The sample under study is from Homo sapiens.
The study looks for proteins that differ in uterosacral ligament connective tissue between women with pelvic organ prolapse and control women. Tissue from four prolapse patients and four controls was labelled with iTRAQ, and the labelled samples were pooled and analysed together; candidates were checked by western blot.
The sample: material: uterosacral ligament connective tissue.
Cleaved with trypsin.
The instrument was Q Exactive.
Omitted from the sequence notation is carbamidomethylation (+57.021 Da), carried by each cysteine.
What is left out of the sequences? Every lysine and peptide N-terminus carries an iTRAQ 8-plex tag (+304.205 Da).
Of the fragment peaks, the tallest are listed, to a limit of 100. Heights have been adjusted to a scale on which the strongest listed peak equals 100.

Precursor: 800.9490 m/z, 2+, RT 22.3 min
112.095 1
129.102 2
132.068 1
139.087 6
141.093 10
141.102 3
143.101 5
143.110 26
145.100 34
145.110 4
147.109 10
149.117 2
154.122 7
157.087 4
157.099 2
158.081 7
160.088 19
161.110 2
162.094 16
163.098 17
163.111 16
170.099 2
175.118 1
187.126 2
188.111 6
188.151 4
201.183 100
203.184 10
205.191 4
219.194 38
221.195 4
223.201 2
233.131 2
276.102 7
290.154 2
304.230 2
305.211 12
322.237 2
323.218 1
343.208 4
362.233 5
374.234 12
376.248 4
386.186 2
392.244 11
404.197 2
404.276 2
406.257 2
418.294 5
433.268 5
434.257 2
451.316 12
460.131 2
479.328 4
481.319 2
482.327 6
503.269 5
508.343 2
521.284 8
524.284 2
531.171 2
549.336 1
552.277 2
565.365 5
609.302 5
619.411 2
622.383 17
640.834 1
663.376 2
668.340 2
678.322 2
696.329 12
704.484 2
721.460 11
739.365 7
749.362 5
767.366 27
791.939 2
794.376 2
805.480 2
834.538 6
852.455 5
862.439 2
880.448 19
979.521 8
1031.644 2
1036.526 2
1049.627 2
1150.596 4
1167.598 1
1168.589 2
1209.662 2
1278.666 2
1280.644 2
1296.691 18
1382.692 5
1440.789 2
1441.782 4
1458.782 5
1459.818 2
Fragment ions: 305.211 intact tag, 392.244 b1+, 451.316 y1+, 508.343 y2+, 524.284 a2+, 552.277 b2+, 565.365 y3+, 609.302 b3+, 622.383 y4+, 668.340 a4+, 678.322 b4-H2O+, 696.329 b4+, 721.460 y5+, 749.362 b5-H2O+, 767.366 b5+, 791.939 precursor-H2O++, 834.538 y6+, 852.455 a6+, 862.439 b6-H2O+, 880.448 b6+, 979.521 b7+, 1036.526 b8+, 1049.627 y9+, 1150.596 b10+, 1209.662 y10+
Peptide call: SCGSAIVGGGK
Assignment confidence: 0.99
Modified residues: only the fixed ones
Calculated monoisotopic mass: 1599.8864 Da
Share of listed intensity explained: 26%
Precursor neutral mass: 1599.883 Da
Peptide ends: one end was not made by the enzyme
Order taken from the database: none